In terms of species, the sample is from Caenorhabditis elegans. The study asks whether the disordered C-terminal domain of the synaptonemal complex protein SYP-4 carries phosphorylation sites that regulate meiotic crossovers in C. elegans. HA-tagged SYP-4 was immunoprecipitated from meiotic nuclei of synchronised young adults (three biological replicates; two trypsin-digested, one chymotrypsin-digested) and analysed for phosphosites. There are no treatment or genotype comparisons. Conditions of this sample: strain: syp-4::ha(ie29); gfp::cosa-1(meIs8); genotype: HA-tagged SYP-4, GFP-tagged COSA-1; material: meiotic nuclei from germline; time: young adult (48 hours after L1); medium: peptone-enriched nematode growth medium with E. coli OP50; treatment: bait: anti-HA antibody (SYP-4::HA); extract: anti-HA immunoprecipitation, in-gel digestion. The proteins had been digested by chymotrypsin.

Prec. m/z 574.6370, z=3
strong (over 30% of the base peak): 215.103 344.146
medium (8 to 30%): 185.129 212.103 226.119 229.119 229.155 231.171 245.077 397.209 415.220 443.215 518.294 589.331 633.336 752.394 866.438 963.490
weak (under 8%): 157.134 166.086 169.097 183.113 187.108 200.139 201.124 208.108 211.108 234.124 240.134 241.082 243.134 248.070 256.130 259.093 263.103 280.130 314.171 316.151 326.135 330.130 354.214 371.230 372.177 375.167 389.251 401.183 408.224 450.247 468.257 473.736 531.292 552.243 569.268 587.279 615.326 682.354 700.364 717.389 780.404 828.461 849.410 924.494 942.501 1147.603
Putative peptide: KDANGTIKNFPGAKNF
Confidence: 90%
Other possibilities: nothing close
Molecular formula: C77H120N22O23
Monoisotopic mass: 1720.8897 Da
Intensity explained: 13%
Cleavages seen: 9 of 15
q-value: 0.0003
Protein: Glutamate dehydrogenase (gdh-1, Q23621)
Protein positions: 330-345
Identified fragments: 633.34 y6 | 226.12 b2-H2O | 700.36 b7 | 263.10 y2-NH3 | 280.13 y2 | 942.50 b9 | 924.49 b9-H2O | 587.28 b6 | 780.40 y7 | 682.35 b7-H2O | 408.22 y3 | 166.09 y1 | 828.46 b8 | 240.13 y4++ | 569.27 b6-H2O